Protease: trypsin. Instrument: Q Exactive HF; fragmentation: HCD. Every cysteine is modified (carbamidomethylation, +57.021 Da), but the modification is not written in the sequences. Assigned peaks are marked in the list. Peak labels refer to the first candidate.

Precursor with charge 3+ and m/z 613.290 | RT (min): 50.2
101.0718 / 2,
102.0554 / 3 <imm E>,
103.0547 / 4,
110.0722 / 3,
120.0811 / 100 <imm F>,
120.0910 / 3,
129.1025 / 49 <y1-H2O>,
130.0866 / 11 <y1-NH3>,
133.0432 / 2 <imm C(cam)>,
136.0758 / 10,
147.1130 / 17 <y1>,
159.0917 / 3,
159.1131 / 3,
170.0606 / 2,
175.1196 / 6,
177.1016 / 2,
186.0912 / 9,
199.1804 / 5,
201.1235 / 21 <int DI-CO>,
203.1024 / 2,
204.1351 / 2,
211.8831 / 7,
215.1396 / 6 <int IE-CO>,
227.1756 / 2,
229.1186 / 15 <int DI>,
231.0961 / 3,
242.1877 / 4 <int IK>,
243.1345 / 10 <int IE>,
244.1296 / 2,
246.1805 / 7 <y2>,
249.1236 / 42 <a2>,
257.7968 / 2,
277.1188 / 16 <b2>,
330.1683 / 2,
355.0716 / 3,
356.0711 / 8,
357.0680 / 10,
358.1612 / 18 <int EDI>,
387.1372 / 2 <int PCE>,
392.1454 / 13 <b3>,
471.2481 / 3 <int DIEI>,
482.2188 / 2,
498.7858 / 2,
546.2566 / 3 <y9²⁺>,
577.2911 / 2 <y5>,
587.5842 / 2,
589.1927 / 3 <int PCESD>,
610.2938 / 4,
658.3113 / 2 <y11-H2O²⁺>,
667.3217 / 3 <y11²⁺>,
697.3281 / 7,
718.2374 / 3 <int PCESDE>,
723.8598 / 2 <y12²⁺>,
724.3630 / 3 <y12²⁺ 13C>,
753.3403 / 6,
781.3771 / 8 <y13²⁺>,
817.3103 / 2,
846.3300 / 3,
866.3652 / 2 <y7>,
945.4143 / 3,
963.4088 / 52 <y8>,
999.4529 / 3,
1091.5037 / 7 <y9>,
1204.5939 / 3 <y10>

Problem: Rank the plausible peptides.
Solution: FEDIEIKPCESDEVK
Confidence in the match: confident, 99%
Lower-ranked matches: none

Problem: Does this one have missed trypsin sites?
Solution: No missed sites.

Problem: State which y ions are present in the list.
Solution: y1, y2, y5, y7, y8, y9, y10, y11, y12 and y13.